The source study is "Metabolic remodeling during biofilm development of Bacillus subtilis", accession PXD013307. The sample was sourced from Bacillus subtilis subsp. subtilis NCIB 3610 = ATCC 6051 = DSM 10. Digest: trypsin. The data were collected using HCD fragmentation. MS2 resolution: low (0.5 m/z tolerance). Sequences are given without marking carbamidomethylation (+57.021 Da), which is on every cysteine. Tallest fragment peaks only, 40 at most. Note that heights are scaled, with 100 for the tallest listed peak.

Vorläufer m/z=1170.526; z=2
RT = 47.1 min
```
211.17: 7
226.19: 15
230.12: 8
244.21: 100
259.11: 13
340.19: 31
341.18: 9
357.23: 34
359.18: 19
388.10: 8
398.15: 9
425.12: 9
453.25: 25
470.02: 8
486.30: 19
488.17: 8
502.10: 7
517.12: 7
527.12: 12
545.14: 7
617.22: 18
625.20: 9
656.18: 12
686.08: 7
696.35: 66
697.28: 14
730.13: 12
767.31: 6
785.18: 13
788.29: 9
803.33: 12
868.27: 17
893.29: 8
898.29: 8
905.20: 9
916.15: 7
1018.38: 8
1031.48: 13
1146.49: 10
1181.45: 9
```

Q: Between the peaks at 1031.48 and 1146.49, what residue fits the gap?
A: Peak-to-peak difference 115.01; matches aspartate (D), residue mass 115.03.

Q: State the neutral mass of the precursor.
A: 2339.037 Da [(m/z − 1.00728) × 2].

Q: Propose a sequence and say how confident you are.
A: SVDGGEEELYDDYGDPIEIPK
Confidence in the match: almost certain

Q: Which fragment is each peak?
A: y_2+ 244.21 | y_3+ 357.23 | y_4+ 486.30 | y_6+ 696.35 | y_9+ 1031.48 | y_10+ 1146.49 | b_4+ 359.18 | b_6+ 545.14 | b_8+ 803.33 | y_2-H2O+ 226.19 | y_3-NH3+ 340.19 | b_5-H2O+ 398.15 | b_6-H2O+ 527.12 | b_7-H2O+ 656.18 | b_8-H2O+ 785.18 | a_5+ 388.10 | a_6+ 517.12 | b_9-H2O+ or y_15++ 898.29 | y_6+ iso1 697.28

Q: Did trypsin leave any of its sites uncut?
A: None.